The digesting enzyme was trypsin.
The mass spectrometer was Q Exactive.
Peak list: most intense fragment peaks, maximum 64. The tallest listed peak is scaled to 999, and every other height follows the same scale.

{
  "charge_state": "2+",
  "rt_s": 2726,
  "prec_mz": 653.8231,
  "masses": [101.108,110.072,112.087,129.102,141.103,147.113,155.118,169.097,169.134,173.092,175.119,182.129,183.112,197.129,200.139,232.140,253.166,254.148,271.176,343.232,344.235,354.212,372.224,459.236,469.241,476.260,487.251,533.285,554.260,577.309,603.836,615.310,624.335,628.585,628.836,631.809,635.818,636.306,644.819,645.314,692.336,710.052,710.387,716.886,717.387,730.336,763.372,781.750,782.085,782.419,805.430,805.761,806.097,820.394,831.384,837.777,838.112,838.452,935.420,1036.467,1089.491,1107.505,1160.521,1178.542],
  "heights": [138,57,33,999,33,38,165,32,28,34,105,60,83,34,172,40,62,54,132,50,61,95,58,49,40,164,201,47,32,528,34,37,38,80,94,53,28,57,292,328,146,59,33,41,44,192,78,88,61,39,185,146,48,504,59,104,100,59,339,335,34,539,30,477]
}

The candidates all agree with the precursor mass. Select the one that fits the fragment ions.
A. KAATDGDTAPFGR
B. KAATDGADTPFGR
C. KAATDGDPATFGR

It is B, KAATDGADTPFGR. Matching the b and y ions to the spectrum gives 15 for A, 19 for B and 13 for C.

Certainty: 99%
Matched peaks: 101.108: a1, 112.087: imm R-17, 173.092: int. AT, 175.119: y1, 182.129: b2-18, 183.112: b2-17, 200.139: b2, 232.140: y2, 253.166: b3-18, 254.148: b3-17, 271.176: b3, 354.212: b4-18, 372.224: b4, 459.236: y4-17, 469.241: b5-18, 476.260: y4, 487.251: b5, 554.260: y11^2+, 577.309: y5, 615.310: b7, 644.819: parent-18^2+, 645.314: parent-17^2+, 692.336: y6, 730.336: b8, 763.372: y7, 820.394: y8, 831.384: b9, 935.420: y9, 1036.467: y10, 1089.491: y11-18, 1107.505: y11, 1178.542: y12